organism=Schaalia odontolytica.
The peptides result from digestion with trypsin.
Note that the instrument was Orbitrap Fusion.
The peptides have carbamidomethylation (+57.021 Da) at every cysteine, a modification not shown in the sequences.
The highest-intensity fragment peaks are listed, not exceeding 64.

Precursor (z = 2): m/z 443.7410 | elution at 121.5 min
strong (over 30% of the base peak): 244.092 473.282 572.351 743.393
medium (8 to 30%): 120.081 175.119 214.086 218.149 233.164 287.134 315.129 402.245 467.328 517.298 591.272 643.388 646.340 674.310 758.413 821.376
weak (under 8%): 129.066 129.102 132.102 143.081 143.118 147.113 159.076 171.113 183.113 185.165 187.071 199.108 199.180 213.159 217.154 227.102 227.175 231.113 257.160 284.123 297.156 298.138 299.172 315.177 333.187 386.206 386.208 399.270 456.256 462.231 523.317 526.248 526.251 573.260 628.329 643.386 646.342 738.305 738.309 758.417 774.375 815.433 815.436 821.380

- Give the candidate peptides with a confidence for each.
  #1 AGDAVAGAVR	99%

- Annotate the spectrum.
  - 175.119: y1
- 402.245: y4
- 473.282: y5
- 572.351: y6
- 643.388: y7
- 758.417: y8
- 815.436: y9
- 129.066: b2
- 244.092: b3
- 315.129: b4
- 257.160: y2-NH3
- 456.256: y5-NH3
- 287.134: a4
- 143.118: int AV-CO
- 159.076: int DA-CO
- 171.113: int AV
- 187.071: int DA
- 299.172: int AVAG

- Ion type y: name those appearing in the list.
  y1, y4, y5, y6, y7, y8 and y9.

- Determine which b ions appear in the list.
  b2, b3 and b4.

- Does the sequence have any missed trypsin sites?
  There are none.

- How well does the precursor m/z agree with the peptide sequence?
  The error is +0.7 ppm relative to the theoretical m/z of 443.7407.